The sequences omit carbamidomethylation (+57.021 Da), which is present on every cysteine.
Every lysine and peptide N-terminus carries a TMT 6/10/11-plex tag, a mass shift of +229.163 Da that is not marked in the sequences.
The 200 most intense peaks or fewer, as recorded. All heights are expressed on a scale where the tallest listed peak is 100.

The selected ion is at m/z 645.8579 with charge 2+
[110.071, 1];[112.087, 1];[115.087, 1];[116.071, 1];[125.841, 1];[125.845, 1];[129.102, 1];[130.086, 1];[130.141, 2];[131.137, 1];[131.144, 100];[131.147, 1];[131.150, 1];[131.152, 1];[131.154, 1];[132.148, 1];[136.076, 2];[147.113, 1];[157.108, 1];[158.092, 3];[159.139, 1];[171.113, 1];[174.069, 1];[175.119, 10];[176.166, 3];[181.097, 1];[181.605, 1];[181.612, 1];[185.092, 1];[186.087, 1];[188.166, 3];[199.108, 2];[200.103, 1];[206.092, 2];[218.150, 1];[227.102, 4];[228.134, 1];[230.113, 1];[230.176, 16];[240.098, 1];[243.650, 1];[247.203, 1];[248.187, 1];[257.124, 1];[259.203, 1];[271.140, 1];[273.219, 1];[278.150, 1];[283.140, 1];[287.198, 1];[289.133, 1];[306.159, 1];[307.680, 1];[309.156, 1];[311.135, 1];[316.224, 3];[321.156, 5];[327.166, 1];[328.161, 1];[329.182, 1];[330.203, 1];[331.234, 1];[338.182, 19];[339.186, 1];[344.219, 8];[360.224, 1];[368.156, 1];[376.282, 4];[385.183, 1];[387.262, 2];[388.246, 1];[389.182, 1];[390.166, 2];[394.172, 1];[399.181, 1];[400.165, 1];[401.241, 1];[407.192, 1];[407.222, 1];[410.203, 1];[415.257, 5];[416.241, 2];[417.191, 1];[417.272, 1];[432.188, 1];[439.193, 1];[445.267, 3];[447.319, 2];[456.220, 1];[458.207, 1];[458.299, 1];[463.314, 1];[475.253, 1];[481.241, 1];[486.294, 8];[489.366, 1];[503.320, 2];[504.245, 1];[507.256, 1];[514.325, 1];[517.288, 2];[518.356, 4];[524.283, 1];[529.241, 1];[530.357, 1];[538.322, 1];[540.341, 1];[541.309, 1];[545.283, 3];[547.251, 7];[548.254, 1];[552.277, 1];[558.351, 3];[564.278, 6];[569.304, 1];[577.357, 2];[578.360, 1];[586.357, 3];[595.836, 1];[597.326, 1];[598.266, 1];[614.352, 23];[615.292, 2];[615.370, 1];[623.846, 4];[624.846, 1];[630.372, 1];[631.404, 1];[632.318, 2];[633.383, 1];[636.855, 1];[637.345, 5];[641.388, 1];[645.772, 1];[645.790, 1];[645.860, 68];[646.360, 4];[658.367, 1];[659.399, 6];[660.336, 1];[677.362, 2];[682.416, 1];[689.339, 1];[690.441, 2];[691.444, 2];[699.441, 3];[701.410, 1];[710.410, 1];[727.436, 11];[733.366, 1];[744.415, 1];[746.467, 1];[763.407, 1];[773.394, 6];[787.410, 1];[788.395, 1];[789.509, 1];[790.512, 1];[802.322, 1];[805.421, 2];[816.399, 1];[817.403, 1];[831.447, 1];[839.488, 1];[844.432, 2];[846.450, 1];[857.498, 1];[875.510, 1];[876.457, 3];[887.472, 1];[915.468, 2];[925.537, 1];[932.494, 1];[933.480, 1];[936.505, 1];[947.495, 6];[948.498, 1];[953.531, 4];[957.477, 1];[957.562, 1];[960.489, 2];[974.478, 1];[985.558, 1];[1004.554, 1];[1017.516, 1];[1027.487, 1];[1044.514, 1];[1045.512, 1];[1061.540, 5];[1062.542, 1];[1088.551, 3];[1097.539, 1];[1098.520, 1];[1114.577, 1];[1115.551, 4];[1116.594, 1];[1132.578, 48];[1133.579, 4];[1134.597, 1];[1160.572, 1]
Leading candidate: NTLTPTQMR [high, 99%]
Chemical formula: C51[13C]4H96N15[15N]O17S; Theoretical neutral mass: 1289.6965 Da; Matched intensity: 44%; Cleavages seen: 7 of 8; Measured neutral mass: 1289.701 Da
Identified fragments: 131.144 reporter ion, 645.860 prec²⁺, 175.119 y1, 344.219 b1, 947.495 y8, 659.399 b4, 637.345 prec-NH3²⁺, 646.360 prec²⁺+i, 558.351 b3, 445.267 b2, 158.092 y1-NH3, 316.224 a1, 632.318 y5, 130.141 reporter ion, 615.292 y5-NH3, 131.147 reporter ion, 733.366 y6, 636.855 prec-H2O²⁺, 846.450 y7, 857.498 b6, 641.388 b4-H2O, 417.272 a2, 289.133 y2-NH3, 985.558 b7, 131.150 reporter ion, 530.357 a3, 112.087 Imm-R-NH3, 839.488 b6-H2O, 631.404 a4, 131.137 reporter ion, 957.562 a7, 306.159 y2, 1116.594 b8, 948.498 y8+i, 157.108 y1-H2O, 540.341 b3-H2O, 417.191 y3-NH3

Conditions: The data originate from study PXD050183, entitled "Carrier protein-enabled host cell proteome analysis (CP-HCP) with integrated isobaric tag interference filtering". Organism of origin: Escherichia coli. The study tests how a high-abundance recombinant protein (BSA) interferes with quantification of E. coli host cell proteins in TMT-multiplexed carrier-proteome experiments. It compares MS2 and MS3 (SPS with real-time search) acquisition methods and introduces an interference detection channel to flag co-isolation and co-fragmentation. Experimental condition: strain: DH5-alpha; material: cell lysate digest; medium: LB broth. Proteolysis: trypsin. Run on Orbitrap Fusion, fragmented with HCD.